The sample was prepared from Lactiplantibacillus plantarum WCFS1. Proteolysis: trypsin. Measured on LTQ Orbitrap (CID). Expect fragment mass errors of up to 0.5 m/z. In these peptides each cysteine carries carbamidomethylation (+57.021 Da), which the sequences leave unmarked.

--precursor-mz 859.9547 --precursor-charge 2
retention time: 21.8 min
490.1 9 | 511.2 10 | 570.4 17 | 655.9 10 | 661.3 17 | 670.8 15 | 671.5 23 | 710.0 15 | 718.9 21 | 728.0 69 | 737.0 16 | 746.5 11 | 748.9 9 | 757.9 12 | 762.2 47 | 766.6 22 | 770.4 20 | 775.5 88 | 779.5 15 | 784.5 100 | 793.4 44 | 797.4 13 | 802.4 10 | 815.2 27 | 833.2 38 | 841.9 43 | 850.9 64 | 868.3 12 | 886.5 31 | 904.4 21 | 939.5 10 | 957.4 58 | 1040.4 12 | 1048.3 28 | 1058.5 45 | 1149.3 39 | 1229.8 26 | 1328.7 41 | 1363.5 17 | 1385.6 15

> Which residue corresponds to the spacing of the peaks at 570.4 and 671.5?
Taking the difference yields 101.1, in agreement with threonine (T), residue mass 101.0.

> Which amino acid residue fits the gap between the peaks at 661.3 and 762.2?
A difference of 100.9 is observed; it matches threonine (T), residue mass 101.0.

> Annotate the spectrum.
490.1 (y5); 661.3 (y7); 762.2 (y8); 833.2 (y9); 904.4 (y10); 1048.3 (y12); 1149.3 (y13); 1363.5 (y15); 746.5 (y16^2); 570.4 (b5); 671.5 (b6); 886.5 (b9); 957.4 (b10); 1058.5 (b11); 1229.8 (b13); 1328.7 (b14); 1385.6 (b15); 737.0 (b16^2); 793.4 (b17^2); 797.4 (b8-18); 868.3 (b9-18); 939.5 (b10-18); 1040.4 (b11-18); 815.2 (b8 or y9-18); 850.9 (prec-18^2)

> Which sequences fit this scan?
LNKTLTGSAATGNVGSID
Estimated probability: 0.99
Lower-ranked matches: none

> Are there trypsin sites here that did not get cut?
1; cleavage was missed after K3.

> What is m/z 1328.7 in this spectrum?
m/z 1328.7 is assigned as b14, that is, the first 14 residues (LNKTLTGSAATGNV), charge 1+.

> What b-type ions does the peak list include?
b5, b6, b9, b10, b11, b13, b14, b15, b16 and b17.

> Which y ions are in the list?
y5, y7, y8, y9, y10, y12, y13, y15 and y16.